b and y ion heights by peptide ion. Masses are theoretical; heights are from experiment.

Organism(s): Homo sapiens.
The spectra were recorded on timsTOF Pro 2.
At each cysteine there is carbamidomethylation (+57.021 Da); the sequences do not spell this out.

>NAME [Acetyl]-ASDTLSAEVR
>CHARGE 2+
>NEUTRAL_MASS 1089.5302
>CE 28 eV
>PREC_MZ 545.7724
#MZ Relative label
403.230 0.22 y3
417.162 0.11 b4
474.267 0.27 y4
530.246 0.15 b5
561.299 1.00 y5
617.278 0.12 b6
674.383 0.89 y6
688.315 0.24 b7

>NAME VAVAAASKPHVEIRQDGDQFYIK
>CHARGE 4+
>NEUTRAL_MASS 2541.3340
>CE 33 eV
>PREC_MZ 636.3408
#MZ Relative label
260.197 0.15 y2
270.181 0.24 b3
341.218 0.21 b4
412.255 0.24 b5
423.260 0.14 y3
580.825 0.13 b12(2+)
635.315 0.23 y10(2+)
637.367 0.22 b13(2+)
691.857 0.42 y11(2+)
698.387 0.27 y5
715.417 0.15 b14(2+)
756.378 0.27 y12(2+)
805.912 0.23 y13(2+)
813.414 0.22 y6
865.471 0.22 b17(2+)
870.436 0.46 y7
874.442 0.57 y14(2+)
922.968 1.00 y15(2+)
922.984 0.24 b18(2+)
932.531 0.19 b10
985.463 0.09 y8
987.014 0.30 b19(2+)
987.016 0.31 y16(2+)
1030.532 0.44 y17(2+)
1060.548 0.29 b20(2+)
1066.050 0.28 y18(2+)
1101.569 0.13 y19(2+)
1137.087 0.20 y20(2+)

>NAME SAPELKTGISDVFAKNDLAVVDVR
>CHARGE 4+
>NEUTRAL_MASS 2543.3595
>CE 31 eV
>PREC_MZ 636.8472
#MZ Relative label
274.187 1.00 y2
329.698 0.31 y6(2+)
385.172 0.46 b4
389.214 0.45 y3
449.256 0.34 b9(2+)
488.283 0.99 y4
498.256 0.34 b5
564.822 0.35 y10(2+)
587.351 0.68 y5
600.341 0.28 y11(2+)
626.351 0.25 b6
658.388 0.99 y6
673.875 1.00 y12(2+)
708.872 0.17 b14(2+)
723.409 0.52 y13(2+)
727.398 0.32 b7
771.472 0.28 y7
780.923 0.26 y14(2+)
784.420 0.29 b8
824.439 0.12 y15(2+)
886.499 0.41 y8
887.455 0.34 b17(2+)
897.504 0.34 b9
909.491 0.60 y17(2+)
960.015 0.24 y18(2+)
979.515 0.25 b19(2+)
1000.542 0.49 y9
1024.063 0.18 y19(2+)
1099.563 0.30 b11
1145.126 0.57 y21(2+)
1198.631 0.20 b12
1199.674 0.25 y11
1346.743 0.06 y12

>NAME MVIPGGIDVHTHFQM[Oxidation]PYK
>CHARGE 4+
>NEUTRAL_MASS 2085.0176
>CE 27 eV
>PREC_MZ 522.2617
#MZ Relative label
231.116 0.73 b2
344.200 0.86 b3
407.229 0.73 y3
441.253 0.13 b4
534.253 0.71 y8(2+)
554.264 0.88 y4
652.316 1.00 y10(2+)
709.830 0.99 y11(2+)
766.372 0.13 y12(2+)
766.888 0.94 b14(2+)
783.407 0.15 b8
794.883 0.76 y13(2+)
823.393 0.36 y14(2+)
871.920 0.95 y15(2+)
966.450 0.29 y7
1067.498 0.69 y8
1204.557 0.37 y9

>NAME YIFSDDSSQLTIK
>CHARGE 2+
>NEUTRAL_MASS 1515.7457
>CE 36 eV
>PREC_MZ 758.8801
#MZ Relative label
260.197 0.45 y2
277.155 0.28 b2
361.245 0.31 y3
424.223 0.67 b3
474.329 0.27 y4
511.255 0.32 b4
602.387 0.05 y5
626.282 0.05 b5
689.419 0.18 y6
741.309 0.25 b6
776.451 0.55 y7
828.341 0.16 b7
891.478 0.49 y8
1006.505 0.29 y9
1043.432 0.44 b9
1093.537 0.83 y10
1156.516 0.26 b10
1240.606 1.00 y11
1353.690 0.25 y12

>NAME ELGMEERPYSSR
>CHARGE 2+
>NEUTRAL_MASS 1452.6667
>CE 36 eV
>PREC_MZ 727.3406
#MZ Relative label
349.183 0.69 y3
512.246 0.85 y4
560.238 0.25 b5
609.299 0.40 y5
845.382 1.00 b7
1211.547 0.44 y10
1279.562 0.87 b11

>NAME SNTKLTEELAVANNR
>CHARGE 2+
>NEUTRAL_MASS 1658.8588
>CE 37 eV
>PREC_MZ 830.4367
#MZ Relative label
474.242 0.78 y4
544.309 1.00 b5
573.310 0.36 y5
644.347 0.91 y6
645.357 0.43 b6
757.432 0.49 y7
886.474 0.62 y8
903.442 0.79 b8
1015.517 0.30 y9
1016.526 0.26 b9
1087.563 0.25 b10
1116.564 0.59 y10
1229.648 0.51 y11

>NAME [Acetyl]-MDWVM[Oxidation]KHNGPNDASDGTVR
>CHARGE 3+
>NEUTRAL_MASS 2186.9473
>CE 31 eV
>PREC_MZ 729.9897
#MZ Relative label
432.257 0.44 y4
493.715 0.40 b7(2+)
544.752 0.59 y11(2+)
547.283 0.20 y5
550.736 0.74 b8(2+)
574.233 0.46 b4
579.247 0.84 b9(2+)
601.773 0.59 y12(2+)
634.315 0.71 y6
670.303 1.00 y13(2+)
684.795 0.67 b11(2+)
705.353 0.23 y7
721.268 0.46 b5
734.350 0.48 y14(2+)
742.308 0.35 b12(2+)
777.827 1.00 b13(2+)
807.868 0.89 y15(2+)
820.380 0.60 y8
857.402 0.46 y16(2+)
878.856 0.67 b15(2+)
934.422 0.59 y9
950.442 0.24 y17(2+)
957.891 0.21 b17(2+)
1007.425 0.45 b18(2+)
1007.955 1.00 y18(2+)
1031.475 0.44 y10
1088.497 0.90 y11
1100.465 0.53 b8
1202.540 0.37 y12

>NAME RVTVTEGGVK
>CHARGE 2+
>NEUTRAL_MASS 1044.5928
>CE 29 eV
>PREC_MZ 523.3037
#MZ Relative label
303.203 0.10 y3
360.224 0.35 y4
489.267 0.23 y5
557.341 0.23 b5
590.314 0.27 y6
686.383 0.36 b6
689.383 0.14 y7
743.405 0.23 b7
790.430 0.27 y8
800.426 0.60 b8
889.499 0.15 y9
899.495 1.00 b9

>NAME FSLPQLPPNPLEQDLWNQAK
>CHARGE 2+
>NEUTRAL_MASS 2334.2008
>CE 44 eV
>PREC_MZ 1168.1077
#MZ Relative label
460.251 0.89 y4
573.303 1.00 b5
686.387 0.92 b6
759.415 0.89 y6
874.442 0.97 y7
994.536 0.69 b9
1455.723 0.31 y12
1649.828 0.65 y14

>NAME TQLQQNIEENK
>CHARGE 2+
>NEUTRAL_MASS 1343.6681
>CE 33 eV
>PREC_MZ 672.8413
#MZ Relative label
230.114 0.58 b2
261.156 0.35 y2
343.198 1.00 b3
471.256 0.07 b4
519.241 0.34 y4
632.325 0.28 y5
713.358 0.32 b6
746.368 0.18 y6
826.442 0.48 b7
874.427 0.46 y7
955.484 0.41 b8
1002.485 0.19 y8
1084.527 0.46 b9
1115.569 0.30 y9
1198.570 0.45 b10

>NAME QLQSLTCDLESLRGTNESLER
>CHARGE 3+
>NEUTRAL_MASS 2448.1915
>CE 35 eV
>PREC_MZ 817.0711
#MZ Relative label
209.126 0.08 y3(2+)
242.150 0.27 b2
370.208 0.13 b3
453.220 0.06 y8(2+)
457.241 0.14 b4
504.278 0.11 y4
531.270 0.10 y9(2+)
570.325 0.20 b5
587.812 0.14 y10(2+)
631.328 0.19 y11(2+)
633.320 0.09 y5
671.372 0.04 b6
695.850 0.09 y12(2+)
747.363 0.02 y6
752.392 0.22 y13(2+)
801.401 0.09 b14(2+)
809.905 0.10 y14(2+)
848.411 0.06 y7
889.921 0.34 y15(2+)
905.432 0.06 y8
940.444 1.00 y16(2+)
946.430 0.07 b8
996.986 0.25 y17(2+)
1040.502 0.64 y18(2+)
1059.514 0.02 b9
1104.532 0.55 y19(2+)
1161.074 0.11 y20(2+)
1188.557 0.06 b10
1261.650 0.04 y11